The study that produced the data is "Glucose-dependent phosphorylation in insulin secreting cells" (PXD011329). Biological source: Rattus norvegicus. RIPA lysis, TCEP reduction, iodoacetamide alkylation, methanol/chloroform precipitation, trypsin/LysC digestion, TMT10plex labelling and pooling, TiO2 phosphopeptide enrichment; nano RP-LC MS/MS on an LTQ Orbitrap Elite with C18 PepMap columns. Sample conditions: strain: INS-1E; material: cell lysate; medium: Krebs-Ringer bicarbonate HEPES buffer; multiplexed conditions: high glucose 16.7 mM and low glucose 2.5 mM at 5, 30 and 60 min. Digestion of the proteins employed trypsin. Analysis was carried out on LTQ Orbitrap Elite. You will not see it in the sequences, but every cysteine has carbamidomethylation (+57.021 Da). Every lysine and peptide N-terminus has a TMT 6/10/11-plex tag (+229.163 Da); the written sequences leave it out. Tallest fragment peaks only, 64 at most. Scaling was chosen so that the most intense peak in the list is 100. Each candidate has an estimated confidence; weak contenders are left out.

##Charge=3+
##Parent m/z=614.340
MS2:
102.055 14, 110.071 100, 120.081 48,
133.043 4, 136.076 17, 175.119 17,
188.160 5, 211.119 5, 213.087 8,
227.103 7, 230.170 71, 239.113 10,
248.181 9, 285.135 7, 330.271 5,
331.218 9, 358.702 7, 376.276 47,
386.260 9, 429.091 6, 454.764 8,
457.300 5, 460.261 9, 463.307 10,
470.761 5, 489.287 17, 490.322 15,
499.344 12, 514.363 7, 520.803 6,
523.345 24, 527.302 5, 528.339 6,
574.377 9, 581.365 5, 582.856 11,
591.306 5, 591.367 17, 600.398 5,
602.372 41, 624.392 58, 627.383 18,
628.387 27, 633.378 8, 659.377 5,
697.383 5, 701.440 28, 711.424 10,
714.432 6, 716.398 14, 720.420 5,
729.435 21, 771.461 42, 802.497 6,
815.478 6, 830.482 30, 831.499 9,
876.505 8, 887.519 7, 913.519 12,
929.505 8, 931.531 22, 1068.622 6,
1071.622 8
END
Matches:
1. GVLETFSGTETNK (prob. 99%)
Mods: only the fixed ones | Bonds covered: 8 of 12 | Order taken from the database: G1-V2, S7-E10
Interpreted peaks:
230.170: tag ion
120.081: immonium F
376.276: y1
701.440: a5
628.387: b4
729.435: b5
591.367: y3
490.322: y2
102.055: immonium E
499.344: b3
711.424: b5-H2O
386.260: b2
876.505: b6